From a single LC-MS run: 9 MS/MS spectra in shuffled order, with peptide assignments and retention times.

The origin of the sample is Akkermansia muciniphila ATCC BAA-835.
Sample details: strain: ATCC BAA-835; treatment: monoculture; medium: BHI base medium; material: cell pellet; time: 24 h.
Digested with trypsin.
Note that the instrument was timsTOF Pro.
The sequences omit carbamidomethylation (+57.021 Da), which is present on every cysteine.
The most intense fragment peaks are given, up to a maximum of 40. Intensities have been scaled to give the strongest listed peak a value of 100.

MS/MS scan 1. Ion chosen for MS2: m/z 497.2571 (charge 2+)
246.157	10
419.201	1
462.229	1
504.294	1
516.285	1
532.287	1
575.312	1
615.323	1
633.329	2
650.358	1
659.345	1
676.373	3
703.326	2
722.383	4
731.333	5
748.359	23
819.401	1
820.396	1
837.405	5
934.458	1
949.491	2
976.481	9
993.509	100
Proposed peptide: RDFLTDAR
ID confidence: 0.99
Annotated peaks:
| m/z | ion |
|---|---|
| 246.16 | y2 |
| 419.20 | b3 |
| 462.23 | y4 |
| 504.29 | a4 |
| 532.29 | b4 |
| 575.31 | y5 |
| 615.32 | b5-H2O |
| 633.33 | b5 |
| 722.38 | y6 |
| 731.33 | b6-NH3 |
| 748.36 | b6 |
| 819.40 | b7 |
| 837.41 | y7 |
| 993.51 | precursor |
Recorded at 11.2 min

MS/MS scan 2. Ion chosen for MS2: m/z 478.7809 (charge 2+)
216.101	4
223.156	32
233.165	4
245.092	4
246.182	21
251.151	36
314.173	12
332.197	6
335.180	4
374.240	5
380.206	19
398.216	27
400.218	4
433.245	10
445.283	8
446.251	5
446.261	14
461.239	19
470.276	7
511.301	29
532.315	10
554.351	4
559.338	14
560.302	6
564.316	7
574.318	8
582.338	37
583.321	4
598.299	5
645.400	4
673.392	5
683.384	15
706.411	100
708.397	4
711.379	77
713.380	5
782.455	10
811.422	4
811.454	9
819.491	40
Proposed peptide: HLFLAEVK
ID confidence: 0.99
Annotated peaks:
| m/z | ion |
|---|---|
| 223.16 | a2 |
| 246.18 | y2 |
| 251.15 | b2 |
| 332.20 | FLA internal |
| 374.24 | LFL internal |
| 380.21 | b3-H2O |
| 398.22 | b3 |
| 446.26 | y4 |
| 461.24 | FLAE internal |
| 511.30 | b4 |
| 559.34 | y5 |
| 582.34 | b5 |
| 683.38 | a6 |
| 706.41 | y6 |
| 711.38 | b6 |
| 819.49 | y7 |
Recorded at 14.9 min

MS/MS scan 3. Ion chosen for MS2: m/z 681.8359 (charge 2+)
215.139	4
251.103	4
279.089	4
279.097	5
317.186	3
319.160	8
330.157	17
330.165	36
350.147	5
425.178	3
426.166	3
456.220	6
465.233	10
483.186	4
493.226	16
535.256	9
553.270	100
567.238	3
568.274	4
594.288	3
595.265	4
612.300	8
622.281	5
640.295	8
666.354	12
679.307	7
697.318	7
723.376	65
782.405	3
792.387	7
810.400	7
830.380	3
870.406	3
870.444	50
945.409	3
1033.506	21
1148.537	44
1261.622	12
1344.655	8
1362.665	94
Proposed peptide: TLDYFGLPHDGK
ID confidence: 0.99
Annotated peaks:
| m/z | ion |
|---|---|
| 215.14 | b2 |
| 251.10 | DY-CO internal |
| 279.10 | DY internal |
| 319.16 | y3 |
| 330.17 | b3 |
| 350.15 | PHD internal |
| 426.17 | DYF internal |
| 456.22 | y4 |
| 465.23 | a4 |
| 483.19 | DYFG internal |
| 493.23 | b4 |
| 535.26 | y5-H2O |
| 553.27 | y5 |
| 612.30 | a5 |
| 622.28 | b5-H2O |
| 640.30 | b5 |
| 666.35 | y6 |
| 679.31 | b6-H2O |
| 697.32 | b6 |
| 723.38 | y7 |
| 782.41 | a7 |
| 792.39 | b7-H2O |
| 810.40 | b7 |
| 870.44 | y8 |
| 1033.51 | y9 |
| 1148.54 | y10 |
| 1261.62 | y11 |
| 1362.67 | precursor |
Recorded at 16.8 min

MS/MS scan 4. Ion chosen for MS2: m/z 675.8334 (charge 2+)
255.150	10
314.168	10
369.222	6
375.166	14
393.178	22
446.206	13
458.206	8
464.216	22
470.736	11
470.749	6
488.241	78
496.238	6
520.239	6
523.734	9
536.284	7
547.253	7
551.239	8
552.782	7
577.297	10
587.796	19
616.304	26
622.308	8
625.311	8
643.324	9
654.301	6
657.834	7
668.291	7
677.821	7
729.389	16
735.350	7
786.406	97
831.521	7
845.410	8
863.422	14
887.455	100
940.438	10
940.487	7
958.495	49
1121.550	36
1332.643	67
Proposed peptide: ASAYATGLQPSER
ID confidence: 0.99
Annotated peaks:
| m/z | ion |
|---|---|
| 375.17 | b4-H2O |
| 393.18 | b4 |
| 446.21 | b5-H2O |
| 464.22 | b5 |
| 470.75 | y9-H2O 2+ |
| 488.24 | y4 |
| 547.25 | b6-H2O |
| 587.80 | y11-H2O 2+ |
| 616.30 | y5 |
| 729.39 | y6 |
| 786.41 | y7 |
| 845.41 | b9-H2O |
| 863.42 | b9 |
| 887.46 | y8 |
| 940.49 | y9-H2O |
| 958.50 | y9 |
| 1121.55 | y10 |
Recorded at 11.1 min

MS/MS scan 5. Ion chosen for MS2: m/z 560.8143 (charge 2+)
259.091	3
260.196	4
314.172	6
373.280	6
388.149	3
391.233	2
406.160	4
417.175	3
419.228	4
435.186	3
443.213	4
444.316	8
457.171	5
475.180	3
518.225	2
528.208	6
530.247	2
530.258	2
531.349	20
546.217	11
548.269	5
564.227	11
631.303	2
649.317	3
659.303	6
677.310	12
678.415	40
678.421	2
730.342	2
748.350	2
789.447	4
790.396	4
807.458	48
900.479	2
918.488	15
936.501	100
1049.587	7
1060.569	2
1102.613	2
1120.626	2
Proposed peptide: AIEEFSAIIK
ID confidence: 0.99
Annotated peaks:
| m/z | ion |
|---|---|
| 259.09 | EE internal |
| 260.20 | y2 |
| 314.17 | b3 |
| 373.28 | y3 |
| 388.15 | EEF-H2O internal |
| 406.16 | EEF internal |
| 419.23 | FSAI internal |
| 435.19 | EFSA internal |
| 443.21 | b4 |
| 444.32 | y4 |
| 531.35 | y5 |
| 649.32 | a6 |
| 659.30 | b6-H2O |
| 677.31 | b6 |
| 678.42 | y6 |
| 730.34 | b7-H2O |
| 748.35 | b7 |
| 789.45 | y7-H2O |
| 807.46 | y7 |
| 918.49 | y8-H2O |
| 936.50 | y8 |
| 1049.59 | y9 |
| 1120.63 | precursor |
Recorded at 19.2 min

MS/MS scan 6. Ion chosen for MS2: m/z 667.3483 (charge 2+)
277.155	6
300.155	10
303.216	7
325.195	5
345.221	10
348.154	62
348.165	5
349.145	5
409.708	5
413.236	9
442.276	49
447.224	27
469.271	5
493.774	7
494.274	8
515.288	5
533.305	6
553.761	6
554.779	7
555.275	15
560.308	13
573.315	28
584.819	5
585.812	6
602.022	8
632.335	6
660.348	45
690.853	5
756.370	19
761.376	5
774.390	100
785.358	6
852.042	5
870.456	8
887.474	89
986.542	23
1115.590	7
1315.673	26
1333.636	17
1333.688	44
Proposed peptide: FAEVLNSMPAVR
ID confidence: 0.99
Annotated peaks:
| m/z | ion |
|---|---|
| 300.16 | AEV internal |
| 345.22 | y3 |
| 348.15 | b3 |
| 413.24 | AEVL internal |
| 442.28 | y4 |
| 447.22 | b4 |
| 493.77 | y9 2+ |
| 494.27 | y9 2+ M+1 |
| 560.31 | b5 |
| 573.32 | y5 |
| 660.35 | y6 |
| 761.38 | b7 |
| 774.39 | y7 |
| 887.47 | y8 |
| 986.54 | y9 |
| 1115.59 | y10 |
| 1333.69 | precursor |
Recorded at 18.4 min

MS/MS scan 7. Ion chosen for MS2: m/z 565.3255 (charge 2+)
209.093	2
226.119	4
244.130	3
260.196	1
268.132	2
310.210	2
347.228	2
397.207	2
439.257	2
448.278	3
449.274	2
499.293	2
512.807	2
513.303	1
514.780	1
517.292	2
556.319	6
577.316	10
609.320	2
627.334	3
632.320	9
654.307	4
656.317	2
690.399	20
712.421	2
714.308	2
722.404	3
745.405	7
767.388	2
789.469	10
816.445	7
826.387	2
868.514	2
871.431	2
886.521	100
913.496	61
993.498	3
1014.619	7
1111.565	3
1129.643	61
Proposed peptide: DKPVIETSLK
ID confidence: 0.99
Annotated peaks:
| m/z | ion |
|---|---|
| 226.12 | b2-H2O |
| 244.13 | b2 |
| 260.20 | y2 |
| 310.21 | PVI internal |
| 347.23 | y3 |
| 448.28 | y4 |
| 499.29 | y9-NH3 2+ |
| 556.32 | precursor-H2O 2+ |
| 577.32 | y5 |
| 627.33 | PVIETS internal |
| 690.40 | y6 |
| 789.47 | y7 |
| 868.51 | y8-H2O |
| 886.52 | y8 |
| 1014.62 | y9 |
| 1129.64 | precursor |
Recorded at 11.9 min

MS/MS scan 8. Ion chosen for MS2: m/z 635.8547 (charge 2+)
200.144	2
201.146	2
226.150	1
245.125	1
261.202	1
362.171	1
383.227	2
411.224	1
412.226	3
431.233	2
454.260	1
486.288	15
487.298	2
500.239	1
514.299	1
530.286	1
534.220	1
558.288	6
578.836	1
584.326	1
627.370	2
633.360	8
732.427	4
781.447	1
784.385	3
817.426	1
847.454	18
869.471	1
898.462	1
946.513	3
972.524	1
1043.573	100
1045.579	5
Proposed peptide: NIPVDVFPELK
ID confidence: 0.99
Annotated peaks:
| m/z | ion |
|---|---|
| 362.17 | DVF internal |
| 411.22 | PVDV internal |
| 486.29 | y4 |
| 558.29 | PVDVF internal |
| 578.84 | y10 2+ |
| 633.36 | y5 |
| 732.43 | y6 |
| 847.45 | y7 |
| 946.51 | y8 |
| 1043.57 | y9 |
Recorded at 22.2 min

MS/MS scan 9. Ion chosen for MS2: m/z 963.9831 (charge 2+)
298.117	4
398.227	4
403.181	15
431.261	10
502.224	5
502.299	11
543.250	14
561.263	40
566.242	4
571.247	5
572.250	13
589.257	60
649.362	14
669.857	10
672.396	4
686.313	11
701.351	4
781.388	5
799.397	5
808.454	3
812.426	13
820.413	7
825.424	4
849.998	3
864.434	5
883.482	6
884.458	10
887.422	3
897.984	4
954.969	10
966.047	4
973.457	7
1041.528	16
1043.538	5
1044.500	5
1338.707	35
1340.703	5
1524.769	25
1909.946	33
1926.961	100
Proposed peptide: SLSDWPLSSAAYFAGVQK
ID confidence: 0.99
Annotated peaks:
| m/z | ion |
|---|---|
| 403.18 | b4 |
| 431.26 | y4 |
| 502.30 | y5 |
| 561.26 | a5 |
| 571.25 | b5-H2O |
| 589.26 | b5 |
| 649.36 | y6 |
| 669.86 | y13 2+ |
| 686.31 | b6 |
| 781.39 | b7-H2O |
| 799.40 | b7 |
| 812.43 | y7 |
| 820.41 | y15 2+ |
| 883.48 | y8 |
| 954.97 | precursor-H2O 2+ |
| 973.46 | b9 |
| 1041.53 | y10 |
| 1044.50 | b10 |
| 1338.71 | y13 |
| 1524.77 | y14 |
| 1926.96 | precursor |
Recorded at 23.8 min